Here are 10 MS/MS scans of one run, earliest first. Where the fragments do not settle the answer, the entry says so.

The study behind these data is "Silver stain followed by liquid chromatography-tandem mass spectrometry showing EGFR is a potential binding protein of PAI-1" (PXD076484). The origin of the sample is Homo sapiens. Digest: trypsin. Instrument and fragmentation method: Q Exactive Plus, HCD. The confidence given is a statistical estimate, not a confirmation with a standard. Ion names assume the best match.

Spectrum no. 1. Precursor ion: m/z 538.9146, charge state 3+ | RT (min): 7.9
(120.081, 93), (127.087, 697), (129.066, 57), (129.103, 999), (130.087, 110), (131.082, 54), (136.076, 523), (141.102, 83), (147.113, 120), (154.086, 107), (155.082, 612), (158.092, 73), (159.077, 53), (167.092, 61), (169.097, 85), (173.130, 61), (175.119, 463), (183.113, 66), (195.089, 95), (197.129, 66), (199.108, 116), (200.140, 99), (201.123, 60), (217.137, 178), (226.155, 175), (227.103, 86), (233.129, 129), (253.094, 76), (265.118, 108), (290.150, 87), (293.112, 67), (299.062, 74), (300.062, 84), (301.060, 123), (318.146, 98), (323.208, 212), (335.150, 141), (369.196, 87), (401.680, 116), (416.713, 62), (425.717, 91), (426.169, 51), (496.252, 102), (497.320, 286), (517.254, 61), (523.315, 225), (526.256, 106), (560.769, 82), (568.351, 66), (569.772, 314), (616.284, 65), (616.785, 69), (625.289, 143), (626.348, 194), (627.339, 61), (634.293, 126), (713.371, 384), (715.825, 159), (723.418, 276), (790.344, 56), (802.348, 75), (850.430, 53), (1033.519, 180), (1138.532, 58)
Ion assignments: 175.119 -> y1 +R, 713.371 -> y7, 850.430 -> y8 +H, 425.717 -> y8^2, 155.082 -> b2 +GP, 318.146 -> b3 +Y, 158.092 -> y1-NH3, 416.713 -> y8-H2O^2, 127.087 -> a2, 290.150 -> a3, 136.076 -> imm(Y)
Hits:
#1 GPYESGSSHSSGLGHR (confidence 90%)

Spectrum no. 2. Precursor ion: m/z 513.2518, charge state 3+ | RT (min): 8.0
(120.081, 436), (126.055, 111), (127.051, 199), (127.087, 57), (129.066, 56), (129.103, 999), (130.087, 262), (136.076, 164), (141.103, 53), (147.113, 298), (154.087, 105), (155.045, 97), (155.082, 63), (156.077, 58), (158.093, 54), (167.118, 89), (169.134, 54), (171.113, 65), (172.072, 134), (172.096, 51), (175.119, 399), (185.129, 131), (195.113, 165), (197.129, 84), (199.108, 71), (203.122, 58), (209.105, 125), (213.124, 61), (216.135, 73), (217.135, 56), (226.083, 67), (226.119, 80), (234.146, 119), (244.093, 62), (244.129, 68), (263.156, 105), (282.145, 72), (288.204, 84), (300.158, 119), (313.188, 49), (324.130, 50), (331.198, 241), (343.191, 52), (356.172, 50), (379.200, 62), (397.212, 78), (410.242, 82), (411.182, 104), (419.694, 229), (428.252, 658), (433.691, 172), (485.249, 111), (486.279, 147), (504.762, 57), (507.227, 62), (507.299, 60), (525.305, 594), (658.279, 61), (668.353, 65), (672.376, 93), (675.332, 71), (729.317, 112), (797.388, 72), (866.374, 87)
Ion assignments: 147.113 -> y1 +K, 234.146 -> y2 +S, 331.198 -> y3 +P, 428.252 -> y4 +P, 525.305 -> y5 +P, 263.156 -> y5^2, 672.376 -> y6 +F, 172.072 -> b2 +GN, 658.279 -> b6, 729.317 -> b7 +A, 866.374 -> b8 +H, 433.691 -> b8^2, 507.227 -> b9^2 +F, 129.103 -> y1-H2O, 130.087 -> y1-NH3, 216.135 -> y2-H2O, 313.188 -> y3-H2O, 410.242 -> y4-H2O, 507.299 -> y5-H2O, 675.332 -> y12-NH3^2, 155.045 -> b2-NH3, 167.118 -> internal PP-CO, 195.113 -> internal PP, 209.105 -> internal AH, 244.093 -> internal QD, 244.129 -> internal DK, 282.145 -> internal PPS, 324.130 -> internal DAH, 356.172 -> internal AHF, 379.200 -> internal PPPS, 120.081 -> imm(F)
Hits:
#1 GNQDKDAHFPPPSK (confidence 99%)

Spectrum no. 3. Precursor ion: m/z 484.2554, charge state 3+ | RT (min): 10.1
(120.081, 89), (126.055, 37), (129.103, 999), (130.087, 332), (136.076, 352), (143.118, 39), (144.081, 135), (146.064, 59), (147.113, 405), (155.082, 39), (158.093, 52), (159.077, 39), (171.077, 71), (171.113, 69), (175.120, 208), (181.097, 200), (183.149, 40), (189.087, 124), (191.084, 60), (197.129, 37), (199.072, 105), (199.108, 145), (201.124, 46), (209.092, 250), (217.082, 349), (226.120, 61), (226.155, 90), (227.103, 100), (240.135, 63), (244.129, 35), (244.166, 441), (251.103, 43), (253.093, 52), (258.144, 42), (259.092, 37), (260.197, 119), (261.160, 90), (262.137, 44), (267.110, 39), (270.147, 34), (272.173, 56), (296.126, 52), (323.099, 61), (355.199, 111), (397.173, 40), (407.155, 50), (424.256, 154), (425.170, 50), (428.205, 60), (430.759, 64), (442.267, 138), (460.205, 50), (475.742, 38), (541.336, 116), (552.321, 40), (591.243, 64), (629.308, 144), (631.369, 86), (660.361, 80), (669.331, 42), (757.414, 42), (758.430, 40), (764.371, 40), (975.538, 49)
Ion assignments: 147.113 -> y1 +K, 260.197 -> y2 +L, 631.369 -> y5 +EEI, 430.759 -> y7^2 +TK, 975.538 -> y8 +D, 552.321 -> y9^2 +K, 660.361 -> y11^2 +SE, 591.243 -> b5, 296.126 -> b5^2, 129.103 -> y1-H2O, 130.087 -> y1-NH3, 191.084 -> a2
Hits:
#1 MSEKDTKEEILK (confidence 99%)

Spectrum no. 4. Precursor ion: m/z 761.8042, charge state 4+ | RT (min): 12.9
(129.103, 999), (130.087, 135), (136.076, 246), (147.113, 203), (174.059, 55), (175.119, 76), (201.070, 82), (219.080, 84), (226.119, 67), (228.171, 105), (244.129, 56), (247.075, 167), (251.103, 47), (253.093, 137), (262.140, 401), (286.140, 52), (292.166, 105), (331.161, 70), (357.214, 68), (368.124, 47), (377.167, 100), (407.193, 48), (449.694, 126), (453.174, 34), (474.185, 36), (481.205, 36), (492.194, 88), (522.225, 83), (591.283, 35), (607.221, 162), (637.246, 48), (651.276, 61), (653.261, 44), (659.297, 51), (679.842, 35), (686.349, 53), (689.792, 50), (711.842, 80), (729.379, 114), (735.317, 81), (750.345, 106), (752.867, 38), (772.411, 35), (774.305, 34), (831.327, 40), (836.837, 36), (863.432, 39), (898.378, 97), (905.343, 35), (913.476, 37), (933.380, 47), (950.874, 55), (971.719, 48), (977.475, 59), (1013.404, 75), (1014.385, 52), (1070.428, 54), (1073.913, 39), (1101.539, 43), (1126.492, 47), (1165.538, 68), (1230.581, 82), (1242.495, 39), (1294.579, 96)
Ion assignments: nothing assigned
Hits: no reliable match
Seems to contain ions of: VKEGMNIVEAM(+15.99)ER/2 at m/z 761.37, with 175.119 -> y1, 228.171 -> b2, 357.214 -> b3, 651.276 -> y5, 750.345 -> y6, 863.432 -> y7, 977.475 -> y8, 1165.538 -> y10, 1294.579 -> y11

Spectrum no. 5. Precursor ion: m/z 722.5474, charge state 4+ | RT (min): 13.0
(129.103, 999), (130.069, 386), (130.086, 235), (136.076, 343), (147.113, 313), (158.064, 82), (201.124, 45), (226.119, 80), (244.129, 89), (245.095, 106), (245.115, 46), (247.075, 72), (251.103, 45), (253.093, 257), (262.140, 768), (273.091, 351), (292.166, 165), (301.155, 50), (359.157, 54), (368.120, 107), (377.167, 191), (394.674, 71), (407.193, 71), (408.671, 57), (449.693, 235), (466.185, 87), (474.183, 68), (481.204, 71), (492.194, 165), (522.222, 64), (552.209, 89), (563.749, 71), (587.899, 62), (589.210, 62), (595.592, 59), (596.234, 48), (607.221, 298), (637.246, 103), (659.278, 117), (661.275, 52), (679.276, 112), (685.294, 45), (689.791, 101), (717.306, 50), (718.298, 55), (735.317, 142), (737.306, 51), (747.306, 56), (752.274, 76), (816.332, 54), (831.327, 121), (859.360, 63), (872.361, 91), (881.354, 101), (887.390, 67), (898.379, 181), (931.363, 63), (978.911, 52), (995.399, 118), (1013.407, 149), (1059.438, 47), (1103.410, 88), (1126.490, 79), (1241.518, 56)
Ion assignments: nothing assigned
Hits: unknown

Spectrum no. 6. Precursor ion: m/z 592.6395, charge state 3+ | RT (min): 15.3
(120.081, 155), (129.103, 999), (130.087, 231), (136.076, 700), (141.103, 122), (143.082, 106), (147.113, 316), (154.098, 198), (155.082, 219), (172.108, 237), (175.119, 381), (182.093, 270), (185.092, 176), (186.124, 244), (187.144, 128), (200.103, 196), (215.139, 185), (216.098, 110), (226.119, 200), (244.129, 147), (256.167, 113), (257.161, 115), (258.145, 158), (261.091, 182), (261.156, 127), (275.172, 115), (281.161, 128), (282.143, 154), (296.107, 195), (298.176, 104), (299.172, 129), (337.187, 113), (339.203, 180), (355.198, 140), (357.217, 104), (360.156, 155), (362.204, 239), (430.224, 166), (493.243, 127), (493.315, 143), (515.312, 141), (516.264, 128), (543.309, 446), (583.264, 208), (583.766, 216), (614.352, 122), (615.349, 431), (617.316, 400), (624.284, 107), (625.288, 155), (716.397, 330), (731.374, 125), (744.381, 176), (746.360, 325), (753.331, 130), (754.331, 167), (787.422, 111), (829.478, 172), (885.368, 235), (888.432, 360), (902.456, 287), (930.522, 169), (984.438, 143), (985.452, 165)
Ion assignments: 175.119 -> y1 +R, 516.264 -> y4 +GFH, 617.316 -> y5 +T, 746.360 -> y6 +E, 430.224 -> b3 +RC(+57.02)I, 543.309 -> b4 +L, 902.456 -> b7 +PFD, 515.312 -> a4, 120.081 -> imm(F)
Hits:
#1 RC(+57.02)ILPFDKETGFHR (confidence 99%)
Probably co-isolated: QAVMEMMSQK/2 at m/z 591.77, with 147.113 -> y1, 200.103 -> b2, 275.172 -> y2, 299.172 -> b3, 362.204 -> y3, 493.243 -> y4, 624.284 -> y5, 753.331 -> y6

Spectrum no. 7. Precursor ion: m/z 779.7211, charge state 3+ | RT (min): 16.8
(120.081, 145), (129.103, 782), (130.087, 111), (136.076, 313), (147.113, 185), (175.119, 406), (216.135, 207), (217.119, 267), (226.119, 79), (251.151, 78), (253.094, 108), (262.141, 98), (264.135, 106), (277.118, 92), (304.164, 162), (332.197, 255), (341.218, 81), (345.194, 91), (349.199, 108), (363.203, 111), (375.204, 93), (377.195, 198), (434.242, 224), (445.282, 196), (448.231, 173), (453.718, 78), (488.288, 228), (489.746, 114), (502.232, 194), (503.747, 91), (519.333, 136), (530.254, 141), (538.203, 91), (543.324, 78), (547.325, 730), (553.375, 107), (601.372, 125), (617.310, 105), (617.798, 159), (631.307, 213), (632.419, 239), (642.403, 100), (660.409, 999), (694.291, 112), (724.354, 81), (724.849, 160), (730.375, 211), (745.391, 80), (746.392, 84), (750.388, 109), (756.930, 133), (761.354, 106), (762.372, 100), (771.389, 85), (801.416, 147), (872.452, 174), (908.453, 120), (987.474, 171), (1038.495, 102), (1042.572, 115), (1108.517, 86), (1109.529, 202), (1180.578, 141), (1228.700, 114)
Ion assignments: 175.119 -> y1 +R, 304.164 -> y2 +E, 530.254 -> y4 +PE, 631.307 -> y5 +T, 730.375 -> y6 +V, 801.416 -> y7 +A, 872.452 -> y8 +A, 987.474 -> y9 +D, 453.718 -> b8-H2O^2, 503.747 -> b9-NH3^2, 617.310 -> b11-H2O^2, 617.798 -> b11-NH3^2, 724.354 -> b13-H2O^2, 724.849 -> b13-NH3^2, 264.135 -> a2, 136.076 -> imm(Y)
Hits:
#1 QYTSIHHGVVEVDAAVTPEER (confidence 90%)

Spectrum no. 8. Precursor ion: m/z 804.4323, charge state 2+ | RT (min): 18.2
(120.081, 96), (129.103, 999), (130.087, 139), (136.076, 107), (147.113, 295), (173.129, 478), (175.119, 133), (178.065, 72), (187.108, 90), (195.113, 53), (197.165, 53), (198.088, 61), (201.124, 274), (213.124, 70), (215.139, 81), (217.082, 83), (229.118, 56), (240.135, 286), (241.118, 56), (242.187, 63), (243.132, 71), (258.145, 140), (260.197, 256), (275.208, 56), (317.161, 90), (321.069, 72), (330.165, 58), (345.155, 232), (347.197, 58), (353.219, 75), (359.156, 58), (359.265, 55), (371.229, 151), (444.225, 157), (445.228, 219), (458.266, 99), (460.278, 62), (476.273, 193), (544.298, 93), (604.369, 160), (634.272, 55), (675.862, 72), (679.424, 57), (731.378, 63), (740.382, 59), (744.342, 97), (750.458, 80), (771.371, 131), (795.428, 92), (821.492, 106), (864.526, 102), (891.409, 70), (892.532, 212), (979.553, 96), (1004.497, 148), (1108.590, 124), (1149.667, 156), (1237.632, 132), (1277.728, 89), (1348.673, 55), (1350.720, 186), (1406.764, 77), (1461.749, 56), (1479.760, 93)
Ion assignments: 147.113 -> y1 +K, 260.197 -> y2 +L, 476.273 -> y4 +SE, 604.369 -> y5 +K, 864.526 -> y7 +FI, 979.553 -> y8 +D, 1108.590 -> y9 +E, 1237.632 -> y10 +E, 1350.720 -> y11 +L, 675.862 -> y11^2, 1479.760 -> y12 +E, 740.382 -> y12^2, 258.145 -> b2 +KE, 371.229 -> b3 +L, 744.342 -> b6 +EED, 891.409 -> b7 +F, 1004.497 -> b8 +I, 1348.673 -> b11 +KSE, 1461.749 -> b12 +L, 731.378 -> b12^2, 129.103 -> y1-H2O, 130.087 -> y1-NH3, 242.187 -> y2-H2O, 458.266 -> y4-H2O, 240.135 -> b2-H2O, 241.118 -> b2-NH3, 353.219 -> b3-H2O, 795.428 -> precursor-H2O^2, 215.139 -> internal EL-CO, 217.082 -> internal SE, 243.132 -> internal EL, 330.165 -> internal SEL, 120.081 -> imm(F)
Hits:
#1 KELEEDFIKSELK (confidence 99%)

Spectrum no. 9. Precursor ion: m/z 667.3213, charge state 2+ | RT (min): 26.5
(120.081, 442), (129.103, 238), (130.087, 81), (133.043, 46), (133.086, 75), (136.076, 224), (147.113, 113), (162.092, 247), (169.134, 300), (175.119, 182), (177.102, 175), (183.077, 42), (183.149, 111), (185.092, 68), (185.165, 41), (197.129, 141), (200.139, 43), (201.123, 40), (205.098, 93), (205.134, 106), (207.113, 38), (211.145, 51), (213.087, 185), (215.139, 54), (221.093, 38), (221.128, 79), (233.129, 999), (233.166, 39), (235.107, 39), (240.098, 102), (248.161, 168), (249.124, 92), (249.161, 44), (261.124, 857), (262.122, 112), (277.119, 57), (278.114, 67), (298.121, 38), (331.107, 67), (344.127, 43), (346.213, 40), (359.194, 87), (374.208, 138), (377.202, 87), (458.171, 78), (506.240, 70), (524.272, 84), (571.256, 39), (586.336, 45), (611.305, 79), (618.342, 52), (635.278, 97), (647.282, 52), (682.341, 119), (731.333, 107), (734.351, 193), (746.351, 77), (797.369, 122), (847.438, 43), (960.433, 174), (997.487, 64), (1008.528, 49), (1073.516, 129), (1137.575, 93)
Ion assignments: nothing assigned
Hits: unassigned

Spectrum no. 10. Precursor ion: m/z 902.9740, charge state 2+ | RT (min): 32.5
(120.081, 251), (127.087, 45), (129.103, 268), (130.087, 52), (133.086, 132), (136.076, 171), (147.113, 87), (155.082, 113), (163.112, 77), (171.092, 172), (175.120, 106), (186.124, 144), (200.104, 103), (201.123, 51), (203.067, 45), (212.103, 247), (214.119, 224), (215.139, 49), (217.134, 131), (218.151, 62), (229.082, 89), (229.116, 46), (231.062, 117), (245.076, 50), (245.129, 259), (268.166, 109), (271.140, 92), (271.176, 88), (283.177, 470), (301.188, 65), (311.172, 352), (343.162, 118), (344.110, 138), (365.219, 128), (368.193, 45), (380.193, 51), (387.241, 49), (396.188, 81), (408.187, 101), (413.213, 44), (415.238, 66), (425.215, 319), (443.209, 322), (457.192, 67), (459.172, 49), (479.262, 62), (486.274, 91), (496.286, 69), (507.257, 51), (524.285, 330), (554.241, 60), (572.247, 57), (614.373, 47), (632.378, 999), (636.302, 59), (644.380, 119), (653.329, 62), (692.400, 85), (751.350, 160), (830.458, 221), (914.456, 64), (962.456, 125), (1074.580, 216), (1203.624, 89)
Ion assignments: nothing assigned
Hits: no reliable match